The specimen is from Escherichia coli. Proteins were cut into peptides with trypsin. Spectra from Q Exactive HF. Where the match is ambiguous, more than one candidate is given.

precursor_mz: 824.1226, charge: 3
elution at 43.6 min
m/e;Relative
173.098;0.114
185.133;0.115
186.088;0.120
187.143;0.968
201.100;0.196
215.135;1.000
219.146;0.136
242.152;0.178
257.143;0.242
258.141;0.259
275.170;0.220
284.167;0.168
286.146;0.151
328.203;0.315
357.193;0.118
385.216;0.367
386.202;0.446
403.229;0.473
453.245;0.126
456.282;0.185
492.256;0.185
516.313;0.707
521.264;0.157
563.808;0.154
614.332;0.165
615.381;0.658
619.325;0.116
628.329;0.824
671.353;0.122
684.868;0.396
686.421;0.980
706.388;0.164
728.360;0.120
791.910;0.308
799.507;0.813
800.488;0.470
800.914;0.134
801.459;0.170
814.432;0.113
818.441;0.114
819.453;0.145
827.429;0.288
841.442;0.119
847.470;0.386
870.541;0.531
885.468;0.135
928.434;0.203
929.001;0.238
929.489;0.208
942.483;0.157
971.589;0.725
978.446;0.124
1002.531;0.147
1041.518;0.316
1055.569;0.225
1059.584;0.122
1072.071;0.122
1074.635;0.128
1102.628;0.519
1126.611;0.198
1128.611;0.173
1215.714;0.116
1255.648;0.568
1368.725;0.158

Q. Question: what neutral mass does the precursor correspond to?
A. 2469.346 Da = 3 × (m/z − 1.00728).

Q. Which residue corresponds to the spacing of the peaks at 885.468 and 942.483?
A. Here the gap is 57.015, a match for glycine (G) with its residue mass of 57.021.

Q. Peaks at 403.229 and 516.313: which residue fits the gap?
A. Spacing 113.084 -> leucine or isoleucine (L/I), residue mass 113.084.

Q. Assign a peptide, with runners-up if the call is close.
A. TLLGADDKAGIAEIMTALAVLQQK
Match probability: 0.99

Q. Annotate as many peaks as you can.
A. 187.143 = a2+, 242.152 = int LQ, 258.141 = y2-NH3+, 275.170 = y2+, 385.216 = y3-H2O+, 386.202 = y3-NH3+, 403.229 = y3+, 456.282 = b5+, 516.313 = y4+, 563.808 = b12++, 615.381 = y5+, 619.325 = b13-H2O++, 628.329 = b13++, 684.868 = b14++, 686.421 = y6+, 791.910 = b16-H2O++, 799.507 = y7+, 800.914 = b16++, 814.432 = b8+, 818.441 = precursor-NH3+++, 827.429 = b17-H2O++, 870.541 = y8+, 885.468 = b9+, 942.483 = b10+, 971.589 = y9+, 1055.569 = b11+, 1072.071 = y21++, 1102.628 = y10+, 1126.611 = b12+, 1128.611 = y22++, 1215.714 = y11+, 1255.648 = b13+, 1368.725 = b14+

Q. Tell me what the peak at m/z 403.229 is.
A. Peak m/z 403.229 -> y3+: the last 3 residues (QQK), charge 1+.